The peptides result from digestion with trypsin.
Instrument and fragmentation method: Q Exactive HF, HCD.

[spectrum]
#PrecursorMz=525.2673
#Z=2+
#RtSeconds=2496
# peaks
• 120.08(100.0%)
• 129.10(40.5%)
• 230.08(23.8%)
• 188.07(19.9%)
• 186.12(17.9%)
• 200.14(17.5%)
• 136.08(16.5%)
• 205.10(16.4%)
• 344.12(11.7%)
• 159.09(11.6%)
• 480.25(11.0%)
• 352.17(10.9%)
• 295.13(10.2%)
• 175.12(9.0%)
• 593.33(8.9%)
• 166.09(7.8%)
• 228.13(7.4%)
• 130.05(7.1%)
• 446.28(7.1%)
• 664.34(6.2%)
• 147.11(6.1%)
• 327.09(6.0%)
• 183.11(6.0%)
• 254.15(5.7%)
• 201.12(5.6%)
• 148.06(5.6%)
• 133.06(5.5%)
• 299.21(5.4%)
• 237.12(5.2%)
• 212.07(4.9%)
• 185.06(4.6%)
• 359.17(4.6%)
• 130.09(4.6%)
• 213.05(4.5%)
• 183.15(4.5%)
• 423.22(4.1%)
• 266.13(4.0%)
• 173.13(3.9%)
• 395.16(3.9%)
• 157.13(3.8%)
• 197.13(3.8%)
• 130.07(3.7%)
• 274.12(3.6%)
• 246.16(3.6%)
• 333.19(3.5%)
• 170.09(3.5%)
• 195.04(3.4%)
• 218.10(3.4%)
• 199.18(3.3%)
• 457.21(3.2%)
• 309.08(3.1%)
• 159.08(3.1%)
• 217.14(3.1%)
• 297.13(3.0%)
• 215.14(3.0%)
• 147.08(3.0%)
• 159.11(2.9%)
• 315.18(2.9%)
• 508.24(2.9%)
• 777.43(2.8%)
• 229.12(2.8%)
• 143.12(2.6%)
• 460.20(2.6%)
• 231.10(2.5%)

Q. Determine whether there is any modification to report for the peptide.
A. No, none to report.

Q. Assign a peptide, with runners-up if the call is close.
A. DNNLLGKFE, probability 0.99

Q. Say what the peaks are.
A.
120.08	immonium F
130.05	y(1)-18
148.06	y(1)
212.07	b(2)-18
213.05	b(2)-17
230.08	b(2)
295.13	y(2)
299.21	internal-LGK
327.09	b(3)-17
333.19	internal-GKF
344.12	b(3)
423.22	y(3)
446.28	internal-LGKF
457.21	b(4)
480.25	y(4)
593.33	y(5)

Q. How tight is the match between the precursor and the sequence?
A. The computed m/z is 525.2667; the error is therefore +1.1 ppm.

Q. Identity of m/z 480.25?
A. m/z 480.25 = y(4); the last 4 residues (GKFE), charge 1+.

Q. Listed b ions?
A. b2, b3 and b4.

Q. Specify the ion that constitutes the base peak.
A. The ion observed at m/z 120.08 is immonium F. It represents the immonium ion of phenylalanine.